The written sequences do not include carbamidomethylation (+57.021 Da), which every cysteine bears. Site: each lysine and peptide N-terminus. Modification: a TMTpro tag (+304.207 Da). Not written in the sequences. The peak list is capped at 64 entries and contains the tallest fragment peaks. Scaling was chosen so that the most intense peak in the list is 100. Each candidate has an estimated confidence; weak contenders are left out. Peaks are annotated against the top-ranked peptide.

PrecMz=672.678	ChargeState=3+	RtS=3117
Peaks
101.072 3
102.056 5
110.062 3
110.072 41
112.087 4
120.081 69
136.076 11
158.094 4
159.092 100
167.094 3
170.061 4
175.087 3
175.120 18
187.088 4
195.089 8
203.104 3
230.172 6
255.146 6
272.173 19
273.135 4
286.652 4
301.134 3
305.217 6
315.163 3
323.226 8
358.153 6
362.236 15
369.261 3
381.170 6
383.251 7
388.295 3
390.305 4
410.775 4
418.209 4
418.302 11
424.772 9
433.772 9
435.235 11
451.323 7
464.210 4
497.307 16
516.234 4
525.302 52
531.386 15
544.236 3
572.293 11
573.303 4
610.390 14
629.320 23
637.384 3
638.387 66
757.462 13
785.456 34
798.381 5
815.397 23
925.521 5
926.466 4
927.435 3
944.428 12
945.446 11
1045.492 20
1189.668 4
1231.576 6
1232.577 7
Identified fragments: imm(E) 102.056, imm(H) 110.072, imm(R-NH3) 112.087, imm(F) 120.081, imm(Y) 136.076, y1-NH3 158.094, imm(W) 159.092, int(GH-CO) 167.094, y1 175.120, int(GH) 195.089, y2-NH3 255.146, y2 272.173, y4^2 286.652, intact tag 305.217, y5^2 315.163, int(GHY) 358.153, b1 362.236, int(WGH) 381.170, y3-NH3 418.209, y3 435.235, y7-NH3^2 464.210, a2 497.307, b2 525.302, int(WGHY) 544.236, y4 572.293, a3 610.390, y5 629.320, b3 638.387, a4 757.462, b4 785.456, y6-NH3 798.381, y6 815.397, y8 1045.492, y9 1231.576, y9 13C 1232.577
Call: GYLFWTEWGHYPR
Probability correct: 99%
PTMs: only the fixed ones
Formula: C93[13C]7H131N21[15N]2O22
Share of listed intensity explained: 80%
Bond coverage: 11 of 12
Protein: Prolow-density lipoprotein receptor-related protein 1 (Lrp1, Q91ZX7)
Residues: 2021-2033
Organism: Mus musculus
Measured neutral mass: 2015.012 Da
Order not fixed by the main ion series: T6-E7

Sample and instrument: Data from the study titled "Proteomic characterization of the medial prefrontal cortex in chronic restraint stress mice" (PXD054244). The biological material was derived from Mus musculus. Experimental condition: material: medial prefrontal cortex. The sample was digested using trypsin. Tandem mass spectra were obtained on Orbitrap Fusion Lumos.